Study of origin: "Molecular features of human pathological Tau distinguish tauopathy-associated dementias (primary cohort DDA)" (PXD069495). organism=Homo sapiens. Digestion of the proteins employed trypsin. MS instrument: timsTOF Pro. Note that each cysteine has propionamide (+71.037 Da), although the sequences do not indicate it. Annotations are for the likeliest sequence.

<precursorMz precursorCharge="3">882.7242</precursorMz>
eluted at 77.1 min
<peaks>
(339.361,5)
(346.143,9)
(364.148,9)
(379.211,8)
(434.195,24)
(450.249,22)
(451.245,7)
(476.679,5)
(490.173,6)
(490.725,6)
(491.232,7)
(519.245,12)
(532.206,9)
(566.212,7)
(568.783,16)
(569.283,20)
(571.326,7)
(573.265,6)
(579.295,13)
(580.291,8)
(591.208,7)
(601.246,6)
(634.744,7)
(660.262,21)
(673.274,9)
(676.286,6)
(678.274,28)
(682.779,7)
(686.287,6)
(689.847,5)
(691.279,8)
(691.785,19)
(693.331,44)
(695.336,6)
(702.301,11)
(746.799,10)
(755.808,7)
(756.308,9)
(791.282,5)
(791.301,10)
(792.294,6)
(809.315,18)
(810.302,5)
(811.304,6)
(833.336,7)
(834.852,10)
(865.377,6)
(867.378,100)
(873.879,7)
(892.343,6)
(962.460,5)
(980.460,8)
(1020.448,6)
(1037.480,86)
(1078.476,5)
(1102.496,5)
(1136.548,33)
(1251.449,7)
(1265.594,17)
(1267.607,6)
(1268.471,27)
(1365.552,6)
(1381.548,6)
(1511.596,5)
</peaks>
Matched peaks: 379.211 is y3 | 450.249 is y4 | 579.295 is y5 | 693.331 is y6 | 867.378 is y7 | 434.195 is y7 2+ | 980.460 is y8 | 490.725 is y8 2+ | 1037.480 is y9 | 519.245 is y9 2+ | 1136.548 is y10 | 568.783 is y10 2+ | 1265.594 is y11 | 689.847 is y12 2+ | 364.148 is b3 | 678.274 is b6 | 809.315 is b7 | 1268.471 is b11 | 1381.548 is b12 | 962.460 is y8-H2O | 1020.448 is y9-NH3 | 346.143 is b3-H2O | 532.206 is b5-H2O | 660.262 is b6-H2O | 791.301 is b7-H2O | 792.294 is b7-NH3 | 892.343 is b8-H2O | 1251.449 is b11-NH3 | 569.283 is y10 2+ isotope
Call: ESFEGQMTEDNIEVGICNEAGFR
Certainty: secure
Mods: only the fixed ones
Chemical formula: C110H168N30O42S2
Theoretical neutral mass: 2645.1374 Da
Mass error: +5.1 ppm
Matched intensity: 70%
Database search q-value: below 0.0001
Protein: Proteasome subunit alpha type-2 (PSMA2, P25787)
Protein positions: 197-219
Species: Homo sapiens